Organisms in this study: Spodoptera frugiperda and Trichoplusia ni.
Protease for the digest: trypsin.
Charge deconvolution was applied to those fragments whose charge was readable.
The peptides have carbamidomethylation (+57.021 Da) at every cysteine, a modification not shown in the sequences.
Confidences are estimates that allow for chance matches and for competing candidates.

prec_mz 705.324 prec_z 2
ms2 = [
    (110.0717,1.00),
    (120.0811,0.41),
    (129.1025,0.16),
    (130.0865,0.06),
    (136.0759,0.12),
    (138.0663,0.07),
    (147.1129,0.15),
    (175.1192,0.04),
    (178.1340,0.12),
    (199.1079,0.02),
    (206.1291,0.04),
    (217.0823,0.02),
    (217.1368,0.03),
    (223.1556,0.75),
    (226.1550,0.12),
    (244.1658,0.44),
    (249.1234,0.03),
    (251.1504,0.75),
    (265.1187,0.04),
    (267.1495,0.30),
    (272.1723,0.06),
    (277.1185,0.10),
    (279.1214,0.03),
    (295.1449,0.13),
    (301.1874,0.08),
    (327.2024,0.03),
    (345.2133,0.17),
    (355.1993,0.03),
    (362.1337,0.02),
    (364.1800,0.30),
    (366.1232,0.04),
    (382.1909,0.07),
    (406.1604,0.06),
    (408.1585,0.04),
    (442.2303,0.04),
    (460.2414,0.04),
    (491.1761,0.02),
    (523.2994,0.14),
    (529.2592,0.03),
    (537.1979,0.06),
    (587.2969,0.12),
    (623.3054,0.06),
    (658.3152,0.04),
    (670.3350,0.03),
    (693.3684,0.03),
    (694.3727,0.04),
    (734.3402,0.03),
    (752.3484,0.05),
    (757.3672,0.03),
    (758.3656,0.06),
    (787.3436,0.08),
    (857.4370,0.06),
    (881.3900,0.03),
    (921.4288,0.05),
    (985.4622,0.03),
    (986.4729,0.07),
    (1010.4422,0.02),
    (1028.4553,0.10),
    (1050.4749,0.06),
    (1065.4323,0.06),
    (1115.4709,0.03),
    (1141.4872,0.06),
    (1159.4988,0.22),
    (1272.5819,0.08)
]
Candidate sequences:
1. HLMFEEYDTPK - confident
Formula: C64H92N14O20S
Neutral mass: 1408.633 Da
Order not fixed by the main ion series: none
Labelled peaks:
y1 147.1129
y2 244.1658
y3 345.2133
y4 460.2414
y5 623.3054
y6 752.3484
y7 881.3900
y8 1028.4553
y9 1159.4988
y10 1272.5819
b2 251.1504
b3 382.1909
b4 529.2592
b6 787.3436
b8 1065.4323
y1-H2O 129.1025
y1-NH3 130.0865
y2-H2O 226.1550
y3-H2O 327.2024
y4-H2O 442.2303
y6-H2O 734.3402
y8-H2O 1010.4422
y9-H2O 1141.4872
b3-H2O 364.1800
a2 223.1556
int. TP 199.1079
int. DT 217.0823
int. FE-CO 249.1234
int. FE 277.1185
int. FEE 406.1604
int. MFE 408.1585
int. MFEE 537.1979
imm. H 110.0717
imm. F 120.0811
imm. Y 136.0759